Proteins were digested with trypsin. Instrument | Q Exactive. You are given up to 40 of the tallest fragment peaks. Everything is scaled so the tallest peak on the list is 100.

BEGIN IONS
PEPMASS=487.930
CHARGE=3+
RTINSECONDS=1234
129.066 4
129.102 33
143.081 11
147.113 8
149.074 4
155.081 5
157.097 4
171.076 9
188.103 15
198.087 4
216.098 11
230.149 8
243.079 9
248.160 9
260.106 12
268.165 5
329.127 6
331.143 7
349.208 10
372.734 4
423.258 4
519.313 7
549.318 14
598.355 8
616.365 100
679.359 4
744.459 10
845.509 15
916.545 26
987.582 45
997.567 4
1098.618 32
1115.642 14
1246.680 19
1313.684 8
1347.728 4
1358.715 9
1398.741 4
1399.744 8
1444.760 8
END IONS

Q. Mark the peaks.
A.
ion	m/z
y(1)	147.11
y(2)	248.16
y(3)	349.21
y(5)	519.31
y(6)	616.37
y(7)	744.46
y(7)^2+	372.73
y(8)	845.51
y(8)^2+	423.26
y(9)	916.55
y(10)	987.58
y(11)	1115.64
y(12)	1246.68
y(13)	1347.73
b(2)	216.10
y(1)-H2O	129.10
y(2)-H2O	230.15
y(6)-H2O	598.36
y(11)-NH3	1098.62
y(11)-H2O^2+	549.32
b(2)-H2O	198.09
b(3)-H2O	329.13
a(2)	188.10
internal-AA	143.08
internal-PG	155.08
internal-MQ	260.11
internal-PGI	268.17
internal-MQA	331.14

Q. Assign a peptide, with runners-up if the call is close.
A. NTMQAATKPGITTK
Match probability: 99%

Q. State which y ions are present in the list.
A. y1, y2, y3, y5, y6, y7, y8, y9, y10, y11, y12 and y13.

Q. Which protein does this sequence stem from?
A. Methionine aminopeptidase (map, P0A078), residues 24 to 37.

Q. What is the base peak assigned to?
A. m/z 616.365 is due to y(6), that is, the last 6 residues (PGITTK), charge 1+.